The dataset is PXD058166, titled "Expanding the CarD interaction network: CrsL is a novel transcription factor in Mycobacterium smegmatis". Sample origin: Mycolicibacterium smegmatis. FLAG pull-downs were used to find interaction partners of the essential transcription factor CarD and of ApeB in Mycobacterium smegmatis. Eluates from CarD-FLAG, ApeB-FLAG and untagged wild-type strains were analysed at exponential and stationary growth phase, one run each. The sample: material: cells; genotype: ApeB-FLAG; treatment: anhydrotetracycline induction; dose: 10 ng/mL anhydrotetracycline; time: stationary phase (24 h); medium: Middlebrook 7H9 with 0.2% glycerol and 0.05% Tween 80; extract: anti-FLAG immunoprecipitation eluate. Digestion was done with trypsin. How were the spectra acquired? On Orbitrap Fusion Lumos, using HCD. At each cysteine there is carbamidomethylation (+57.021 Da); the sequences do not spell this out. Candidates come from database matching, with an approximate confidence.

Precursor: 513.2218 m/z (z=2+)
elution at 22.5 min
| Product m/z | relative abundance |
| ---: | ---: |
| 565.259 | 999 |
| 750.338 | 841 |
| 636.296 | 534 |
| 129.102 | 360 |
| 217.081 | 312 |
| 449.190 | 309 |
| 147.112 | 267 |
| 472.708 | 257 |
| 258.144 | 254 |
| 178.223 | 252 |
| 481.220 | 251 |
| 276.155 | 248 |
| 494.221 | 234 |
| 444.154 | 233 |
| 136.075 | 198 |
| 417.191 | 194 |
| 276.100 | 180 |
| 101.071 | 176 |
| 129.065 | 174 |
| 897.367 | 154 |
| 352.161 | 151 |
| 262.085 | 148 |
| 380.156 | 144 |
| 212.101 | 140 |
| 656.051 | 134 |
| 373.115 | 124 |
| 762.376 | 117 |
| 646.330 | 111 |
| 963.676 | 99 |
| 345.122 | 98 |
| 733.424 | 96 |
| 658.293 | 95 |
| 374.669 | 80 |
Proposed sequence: GAM(ox)NAAW(diox)EK, probability 90%
Mods: oxidation on M3 and dioxidation on W7 | Elemental formula: C42H64N12O16S | Theoretical neutral mass: 1024.4284 Da | Mass error: +0.6 ppm | Share of listed intensity explained: 73% | Backbone bonds with an ion: 7 of 8 | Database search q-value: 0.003 | Protein match: LGFP repeat protein (MSMEG_2739, A0QVY4) | Order not fixed by the main ion series: G1-A2
Assigned peaks: 565.259 -> y4, 750.338 -> y6, 636.296 -> y5, 129.102 -> y1-H2O, 449.190 -> y7(2+), 147.112 -> y1, 258.144 -> y2-H2O, 481.220 -> parent-CH4SO(2+), 276.155 -> y2, 494.221 -> y3, 444.154 -> b5-NH3, 417.191 -> y7-CH4SO(2+), 276.100 -> b3, 101.071 -> a2, 129.065 -> b2, 897.367 -> y7, 262.085 -> internal M(ox)N, 212.101 -> b3-CH4SO, 373.115 -> b4-NH3